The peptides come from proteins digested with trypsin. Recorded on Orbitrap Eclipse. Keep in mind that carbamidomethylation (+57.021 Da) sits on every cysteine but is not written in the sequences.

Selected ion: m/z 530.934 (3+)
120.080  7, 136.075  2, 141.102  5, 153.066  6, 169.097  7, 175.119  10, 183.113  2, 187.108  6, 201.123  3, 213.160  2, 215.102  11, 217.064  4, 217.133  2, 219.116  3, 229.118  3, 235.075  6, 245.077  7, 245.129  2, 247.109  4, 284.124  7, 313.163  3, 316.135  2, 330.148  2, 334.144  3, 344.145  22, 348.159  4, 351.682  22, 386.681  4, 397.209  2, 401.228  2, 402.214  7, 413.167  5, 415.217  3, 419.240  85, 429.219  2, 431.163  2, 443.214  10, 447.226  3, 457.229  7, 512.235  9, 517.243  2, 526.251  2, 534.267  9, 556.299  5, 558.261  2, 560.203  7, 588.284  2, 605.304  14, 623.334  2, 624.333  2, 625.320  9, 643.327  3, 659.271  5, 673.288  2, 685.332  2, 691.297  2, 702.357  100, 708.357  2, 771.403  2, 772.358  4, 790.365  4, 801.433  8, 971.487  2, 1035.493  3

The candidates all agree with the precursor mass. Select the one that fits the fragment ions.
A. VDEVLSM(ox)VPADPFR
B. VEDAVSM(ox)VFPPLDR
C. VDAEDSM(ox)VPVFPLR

Candidate A, VDEVLSM(ox)VPADPFR. b and y ions matched: 14 for A, 4 for B and 2 for C.

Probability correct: 99%
Identified fragments: 120.080 is immonium F; 141.102 is internal-PA-CO; 169.097 is internal-PA; 175.119 is y(1); 183.113 is internal-LS-H2O; 187.108 is a(2); 201.123 is internal-LS; 213.160 is internal-VL; 215.102 is b(2); 217.064 is internal-SM(ox)-H2O; 217.133 is internal-PF-CO; 219.116 is internal-M(ox)V-CO; 229.118 is internal-EV; 235.075 is internal-SM(ox); 245.077 is internal-DE; 245.129 is internal-PF; 247.109 is internal-M(ox)V; 284.124 is internal-PAD; 316.135 is internal-SM(ox)V-H2O; 330.148 is internal-LSM(ox)-H2O; 334.144 is internal-SM(ox)V; 344.145 is b(3); 348.159 is internal-LSM(ox); 351.682 is y(6)^2; 401.228 is y(3)-H2O; 402.214 is y(3)-NH3; 415.217 is a(4); 419.240 is y(3); 443.214 is b(4); 447.226 is internal-VLSM(ox); 457.229 is internal-DEVL; 517.243 is y(4)-NH3; 534.267 is y(4); 556.299 is b(5); 605.304 is y(5); 625.320 is b(6)-H2O; 643.327 is b(6); 685.332 is y(6)-NH3; 702.357 is y(6); 772.358 is b(7)-H2O; 790.365 is b(7); 801.433 is y(7); 1035.493 is y(9)